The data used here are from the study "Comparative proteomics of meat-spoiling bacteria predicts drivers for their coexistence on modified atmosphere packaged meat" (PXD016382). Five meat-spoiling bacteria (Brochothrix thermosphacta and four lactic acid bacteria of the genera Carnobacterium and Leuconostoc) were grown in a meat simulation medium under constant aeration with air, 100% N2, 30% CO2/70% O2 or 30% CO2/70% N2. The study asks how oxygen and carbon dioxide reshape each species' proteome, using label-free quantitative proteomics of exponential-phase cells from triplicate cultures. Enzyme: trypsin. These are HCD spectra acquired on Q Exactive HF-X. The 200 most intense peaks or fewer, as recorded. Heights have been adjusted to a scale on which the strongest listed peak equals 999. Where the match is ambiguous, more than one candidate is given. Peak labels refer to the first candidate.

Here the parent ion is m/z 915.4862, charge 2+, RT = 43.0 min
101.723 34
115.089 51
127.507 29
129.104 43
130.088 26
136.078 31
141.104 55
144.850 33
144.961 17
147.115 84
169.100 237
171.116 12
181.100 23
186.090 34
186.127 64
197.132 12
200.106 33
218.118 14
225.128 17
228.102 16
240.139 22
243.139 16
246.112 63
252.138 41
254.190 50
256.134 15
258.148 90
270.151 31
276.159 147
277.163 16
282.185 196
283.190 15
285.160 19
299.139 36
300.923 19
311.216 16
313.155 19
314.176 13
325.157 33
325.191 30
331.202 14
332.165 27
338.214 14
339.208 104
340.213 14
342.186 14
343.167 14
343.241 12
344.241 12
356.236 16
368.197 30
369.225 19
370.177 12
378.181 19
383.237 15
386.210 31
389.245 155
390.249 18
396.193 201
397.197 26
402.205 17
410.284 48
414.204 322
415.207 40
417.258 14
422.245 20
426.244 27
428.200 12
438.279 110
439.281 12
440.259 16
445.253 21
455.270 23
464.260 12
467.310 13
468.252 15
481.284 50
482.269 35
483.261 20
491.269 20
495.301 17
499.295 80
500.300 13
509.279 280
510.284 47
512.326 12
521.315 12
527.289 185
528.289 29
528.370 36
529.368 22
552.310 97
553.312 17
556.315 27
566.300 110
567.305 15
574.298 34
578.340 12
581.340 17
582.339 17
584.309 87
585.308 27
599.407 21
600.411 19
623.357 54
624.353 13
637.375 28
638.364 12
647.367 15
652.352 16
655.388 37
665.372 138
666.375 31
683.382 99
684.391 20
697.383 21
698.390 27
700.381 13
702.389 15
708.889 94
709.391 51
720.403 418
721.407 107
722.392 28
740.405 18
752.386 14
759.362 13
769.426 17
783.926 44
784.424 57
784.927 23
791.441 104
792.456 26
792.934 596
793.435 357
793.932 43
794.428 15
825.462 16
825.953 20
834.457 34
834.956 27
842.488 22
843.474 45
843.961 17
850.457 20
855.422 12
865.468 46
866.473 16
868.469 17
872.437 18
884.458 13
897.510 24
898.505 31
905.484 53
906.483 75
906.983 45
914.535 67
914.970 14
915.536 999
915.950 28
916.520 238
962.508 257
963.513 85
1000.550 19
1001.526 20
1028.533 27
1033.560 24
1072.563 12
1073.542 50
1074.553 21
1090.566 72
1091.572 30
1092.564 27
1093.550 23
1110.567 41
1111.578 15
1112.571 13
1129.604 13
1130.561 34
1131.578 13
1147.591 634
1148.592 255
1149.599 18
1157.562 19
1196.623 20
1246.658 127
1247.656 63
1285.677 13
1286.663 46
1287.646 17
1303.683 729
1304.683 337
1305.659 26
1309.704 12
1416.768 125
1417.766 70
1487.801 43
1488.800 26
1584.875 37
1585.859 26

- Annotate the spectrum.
  147.115,y1 +K
276.159,y2 +E
389.245,y3 +I
552.310,y4 +Y
720.403,y6 +PA
791.441,y7 +A
905.484,y8 +N
962.508,y9 +G
1090.566,y10 +Q
1147.591,y11 +G
574.298,y11++
1246.658,y12 +V
1303.683,y13 +G
1416.768,y14 +I
708.889,y14++
1487.801,y15 +A
792.934,y16++ +P
246.112,b3 +SGT
343.167,b4 +P
414.204,b5 +A
527.289,b6 +I
584.309,b7 +G
683.382,b8 +V
740.405,b9 +G
868.469,b10 +Q
1110.567,b13 +GNA
129.104,y1-H2O
130.088,y1-NH3
258.148,y2-H2O
702.389,y6-H2O
1072.563,y10-H2O
1073.542,y10-NH3
1130.561,y11-NH3
1285.677,y13-H2O
1286.663,y13-NH3
700.381,y14-NH3++
783.926,y16-H2O++
784.424,y16-NH3++
834.457,y17-H2O++
228.102,b3-H2O
325.157,b4-H2O
396.193,b5-H2O
509.279,b6-H2O
566.300,b7-H2O
665.372,b8-H2O
722.392,b9-H2O
850.457,b10-H2O
1093.550,b13-NH3
218.118,a3
386.210,a5
499.295,a6
556.315,a7
655.388,a8
906.483,precursor-H2O++
141.104,int. PA-CO
169.100,int. PA
171.116,int. IG
186.090,int. GQ
225.128,int. IE-H2O
240.139,int. APA
243.139,int. IE
252.138,int. TPA-H2O
256.134,int. GTP
270.151,int. TPA
282.185,int. PAI
285.160,int. VGQ
332.165,int. PAY
339.208,int. PAIG
383.237,int. TPAI
438.279,int. PAIGV
445.253,int. PAYI
495.301,int. PAIGVG
136.078,imm Y
277.163,y2 iso1
283.190,int. PAI iso1
340.213,int. PAIG iso1
390.249,y3 iso1
397.197,b5-H2O iso1
415.207,b5 iso1
439.281,int. PAIGV iso1
500.300,a6 iso1
510.284,b6-H2O iso1
528.289,b6 iso1
553.312,y4 iso1
567.305,b7-H2O iso1
585.308,b7 iso1
666.375,b8-H2O iso1
684.391,b8 iso1
709.391,y14++ iso1
721.407,y6 iso1
784.927,y16-NH3++ iso1
793.435,y16++ iso1
793.932,y16++ iso2
794.428,y16++ iso3
834.956,y17-H2O++ iso1
906.983,precursor-H2O++ iso1
963.513,y9 iso1
1074.553,y10-NH3 iso1
1091.572,y10 iso1
1111.578,b13 iso1
1148.592,y11 iso1
1149.599,y11 iso2
1247.656,y12 iso1
1304.683,y13 iso1
1417.766,y14 iso1
1488.800,y15 iso1

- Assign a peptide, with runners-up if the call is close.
  1. SGTPAIGVGQGNAPAYIEK - 99%

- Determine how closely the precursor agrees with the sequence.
  The calculated value is m/z 915.4732, and the resulting error is +14.2 ppm.

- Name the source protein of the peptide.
  Acetaldehyde dehydrogenase (BTBSAS_20015, A0A1D2LUF8, Brochothrix thermosphacta), residues 207 to 225.

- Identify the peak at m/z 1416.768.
  m/z 1416.768 = y14; the last 14 residues (IGVGQGNAPAYIEK), charge 1+.

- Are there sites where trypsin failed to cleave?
  No, none.